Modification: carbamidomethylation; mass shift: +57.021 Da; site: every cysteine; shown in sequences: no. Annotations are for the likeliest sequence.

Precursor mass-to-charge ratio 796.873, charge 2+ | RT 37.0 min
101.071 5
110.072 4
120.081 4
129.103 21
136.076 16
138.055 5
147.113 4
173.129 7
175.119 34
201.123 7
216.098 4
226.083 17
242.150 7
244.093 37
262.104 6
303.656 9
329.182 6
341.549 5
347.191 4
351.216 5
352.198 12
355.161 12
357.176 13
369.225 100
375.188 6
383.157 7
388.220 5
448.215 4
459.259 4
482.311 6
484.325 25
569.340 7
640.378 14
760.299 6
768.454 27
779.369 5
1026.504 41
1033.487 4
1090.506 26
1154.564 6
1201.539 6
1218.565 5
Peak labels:
* 101.071 = imm Q
* 173.129 = int(SL-CO)
* 175.119 = y(1)
* 201.123 = int(SL)
* 242.150 = int(LQ)
* 244.093 = b(3)-H2O
* 262.104 = b(3)
* 329.182 = int(SLQ)
* 347.191 = a(4)
* 351.216 = y(3)-H2O
* 352.198 = y(3)-NH3
* 357.176 = b(4)-H2O
* 369.225 = y(3)
* 375.188 = b(4)
* 482.311 = y(4)
* 569.340 = y(5)
* 640.378 = y(6)
* 1026.504 = y(10)-CH4SO
* 1033.487 = y(9)
* 1090.506 = y(10)
* 1154.564 = y(11)-CH4SO
* 1201.539 = y(11)-NH3
* 1218.565 = y(11)
Interpretation: SSSLQGM(ox)DMASLPPR (confidence 60%); or SSSLQGMDM(ox)ASLPPR (confidence 40%)
Same sequence; the site is what is uncertain.
Neutral mass: 1591.731 Da

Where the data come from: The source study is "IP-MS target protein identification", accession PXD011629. Recorded for this sample: material: SDS-PAGE gel band of immunoprecipitate; treatment: immunoprecipitation with monoclonal antibody; extract: antibody pull-down, in-gel digest. enzyme=trypsin. The method of fragmentation was HCD.